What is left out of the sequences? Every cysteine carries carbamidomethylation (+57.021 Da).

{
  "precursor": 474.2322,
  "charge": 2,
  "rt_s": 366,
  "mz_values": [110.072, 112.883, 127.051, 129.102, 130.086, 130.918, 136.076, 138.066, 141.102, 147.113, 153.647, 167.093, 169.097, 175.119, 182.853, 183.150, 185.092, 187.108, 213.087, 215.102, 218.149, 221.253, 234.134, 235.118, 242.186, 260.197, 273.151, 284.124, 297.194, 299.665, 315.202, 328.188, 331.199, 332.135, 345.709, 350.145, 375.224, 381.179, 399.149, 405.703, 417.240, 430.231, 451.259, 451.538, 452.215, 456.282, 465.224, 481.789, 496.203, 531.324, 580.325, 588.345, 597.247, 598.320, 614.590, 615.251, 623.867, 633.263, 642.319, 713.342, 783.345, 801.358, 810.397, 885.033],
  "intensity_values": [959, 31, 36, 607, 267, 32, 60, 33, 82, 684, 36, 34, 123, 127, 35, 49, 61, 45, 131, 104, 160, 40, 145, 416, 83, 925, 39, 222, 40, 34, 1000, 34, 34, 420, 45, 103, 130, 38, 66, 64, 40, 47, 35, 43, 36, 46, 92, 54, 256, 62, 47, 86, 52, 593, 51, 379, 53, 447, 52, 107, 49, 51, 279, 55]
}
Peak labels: 147.113 = y1 +K; 218.149 = y2 +A; 315.202 = y3 +P; 430.231 = y4 +D; 598.320 = y6 +PA; 299.665 = y6++; 713.342 = y7 +D; 810.397 = y8 +P; 405.703 = y8++; 235.118 = b2 +HP; 350.145 = b3 +D; 633.263 = b6 +PAD; 801.358 = b8 +PA; 129.102 = y1-H2O; 130.086 = y1-NH3; 297.194 = y3-H2O; 332.135 = b3-H2O; 615.251 = b6-H2O; 783.345 = b8-H2O; 465.224 = precursor-H2O++; 141.102 = int PA-CO; 169.097 = int PA; 185.092 = int PD-CO; 213.087 = int PD; 284.124 = int DPA; 381.179 = int PDPA; 399.149 = int DPAD; 452.215 = int PADPA; 496.203 = int PDPAD; 110.072 = H immonium
Peptide call: HPDPADPAK (confidence 0.99)
Chemical formula: C41H62N12O14 | Explained intensity: 74% | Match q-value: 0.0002 | Protein match: Lysine--tRNA ligase, cytoplasmic (KRS1, P15180) | Protein positions: 377-385 | Species: Saccharomyces cerevisiae | Neutral mass: 946.450 Da | Peptide ends: one end was not made by the enzyme

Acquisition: Sample source (organism): Saccharomyces cerevisiae. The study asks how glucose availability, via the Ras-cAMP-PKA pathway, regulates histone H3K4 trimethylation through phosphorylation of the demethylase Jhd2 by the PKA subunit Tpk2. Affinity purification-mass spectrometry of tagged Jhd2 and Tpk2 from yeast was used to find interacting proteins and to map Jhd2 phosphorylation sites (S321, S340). Sample details: material: affinity-purified protein complexes from cell lysate; medium: YPD rich medium; time: grown to OD600 1.0; extract: anti-FLAG or IgG bead affinity purification, on-bead trypsin digest. Proteolysis: trypsin. The mass spectrometer used was Q Exactive HF, with HCD as the fragmentation method.